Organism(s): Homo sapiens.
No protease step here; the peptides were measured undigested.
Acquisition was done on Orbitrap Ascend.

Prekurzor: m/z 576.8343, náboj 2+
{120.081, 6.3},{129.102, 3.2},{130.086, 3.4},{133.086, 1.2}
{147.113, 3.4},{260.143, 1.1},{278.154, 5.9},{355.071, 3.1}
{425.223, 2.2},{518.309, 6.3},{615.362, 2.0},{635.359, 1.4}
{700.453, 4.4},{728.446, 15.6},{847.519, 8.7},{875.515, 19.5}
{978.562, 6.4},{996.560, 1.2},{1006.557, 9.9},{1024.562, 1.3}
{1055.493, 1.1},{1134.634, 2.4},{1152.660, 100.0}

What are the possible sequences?
RTIFPLFMK
Chance of being right: 99%

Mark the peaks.
imm. F (120.081), y1-H2O (129.102), y1-NH3 (130.086), y1 (147.113), y2-H2O (260.143), y2 (278.154), y3 (425.223), b4 (518.309), b5 (615.362), y5 (635.359), a6 (700.453), b6 (728.446), a7 (847.519), b7 (875.515), a8 (978.562), y8 (996.560), b8 (1006.557), prec (1152.660)

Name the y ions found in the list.
y1, y2, y3, y5 and y8.

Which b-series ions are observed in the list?
b4, b5, b6, b7 and b8.